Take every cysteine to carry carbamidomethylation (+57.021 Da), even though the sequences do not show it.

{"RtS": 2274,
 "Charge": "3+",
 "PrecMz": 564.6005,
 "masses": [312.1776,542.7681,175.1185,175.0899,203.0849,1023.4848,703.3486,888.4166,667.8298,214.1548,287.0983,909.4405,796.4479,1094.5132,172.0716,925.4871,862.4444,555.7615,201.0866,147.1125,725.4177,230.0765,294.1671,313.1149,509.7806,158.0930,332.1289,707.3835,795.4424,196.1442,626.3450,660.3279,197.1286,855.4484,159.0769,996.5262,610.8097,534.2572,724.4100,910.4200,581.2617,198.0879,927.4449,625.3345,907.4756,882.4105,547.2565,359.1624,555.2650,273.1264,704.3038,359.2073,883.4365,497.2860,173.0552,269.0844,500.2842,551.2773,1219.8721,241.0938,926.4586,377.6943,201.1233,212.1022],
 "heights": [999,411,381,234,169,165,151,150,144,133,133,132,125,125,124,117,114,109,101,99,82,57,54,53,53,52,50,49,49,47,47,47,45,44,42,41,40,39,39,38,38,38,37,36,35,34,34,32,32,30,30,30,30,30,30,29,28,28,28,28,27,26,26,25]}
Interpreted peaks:
- y2, 312.1776
- y1, 175.1185
- y12(2+), 703.3486
- y11(2+), 667.8298
- b4, 287.0983
- b3, 172.0716
- y7, 862.4444
- int GGD, 230.0765
- y2-H2O, 294.1671
- y8(2+), 509.7806
- y1-NH3, 158.0930
- y10(2+), 610.8097
- y4, 555.2650
- b4-H2O, 269.0844
Assignment: GGGDANSDRPPLQDHR
P(correct): 99%
Could also be: none
Modifications: none; Mass error: +1.5 ppm; Share of listed intensity explained: 41%; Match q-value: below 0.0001; Protein match: RNA polymerase II-associated protein 1 (RPAP1, Q9BWH6); Organism: Homo sapiens; Precursor neutral mass: 1690.780 Da; Order not fixed by the main ion series: S7-D8, P10-L12, Q13-D14

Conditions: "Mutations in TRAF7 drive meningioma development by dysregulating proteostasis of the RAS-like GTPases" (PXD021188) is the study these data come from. The sample originates from Homo sapiens. Sample conditions: material: primary meningeal cells; extract: tryptic digest, total proteome. Proteins were digested with trypsin. Mass spectrometer used: Q Exactive HF.